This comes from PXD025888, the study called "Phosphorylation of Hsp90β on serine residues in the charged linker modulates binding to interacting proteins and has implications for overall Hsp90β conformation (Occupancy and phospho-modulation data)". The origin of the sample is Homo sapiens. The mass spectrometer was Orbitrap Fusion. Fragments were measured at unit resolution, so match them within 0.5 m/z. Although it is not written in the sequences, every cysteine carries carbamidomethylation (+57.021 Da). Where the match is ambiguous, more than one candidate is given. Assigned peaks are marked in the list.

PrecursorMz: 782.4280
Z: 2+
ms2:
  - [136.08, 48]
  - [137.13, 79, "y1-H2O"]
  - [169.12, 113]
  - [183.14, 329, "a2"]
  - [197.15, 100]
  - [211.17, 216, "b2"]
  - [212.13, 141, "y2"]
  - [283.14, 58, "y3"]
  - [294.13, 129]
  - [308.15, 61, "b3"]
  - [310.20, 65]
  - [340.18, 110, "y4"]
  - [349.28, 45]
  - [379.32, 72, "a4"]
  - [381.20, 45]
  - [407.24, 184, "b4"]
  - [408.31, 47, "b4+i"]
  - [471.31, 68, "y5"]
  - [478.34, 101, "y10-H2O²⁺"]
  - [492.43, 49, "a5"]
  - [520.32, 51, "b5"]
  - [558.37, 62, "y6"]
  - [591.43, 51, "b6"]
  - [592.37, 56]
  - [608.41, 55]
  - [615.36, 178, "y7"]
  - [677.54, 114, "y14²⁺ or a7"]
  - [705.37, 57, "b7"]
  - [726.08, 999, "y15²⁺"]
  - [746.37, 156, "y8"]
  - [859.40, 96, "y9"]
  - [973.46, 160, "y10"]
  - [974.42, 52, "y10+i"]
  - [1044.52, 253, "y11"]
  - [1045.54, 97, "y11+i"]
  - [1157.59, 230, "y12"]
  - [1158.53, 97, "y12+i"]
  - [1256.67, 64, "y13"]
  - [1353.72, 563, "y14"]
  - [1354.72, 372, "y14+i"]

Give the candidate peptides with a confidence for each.
1. LPPVLANLMGSMGAGK[Label:13C(6)15N(2)] [very strong, 99%]

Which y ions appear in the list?
y2, y3, y4, y5, y6, y7, y8, y9, y10, y11, y12, y13, y14 and y15.

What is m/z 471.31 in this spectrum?
The peak at m/z 471.31 is y5: the last 5 residues (MGAGK), charge 1+.

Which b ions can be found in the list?
b2, b3, b4, b5, b6 and b7.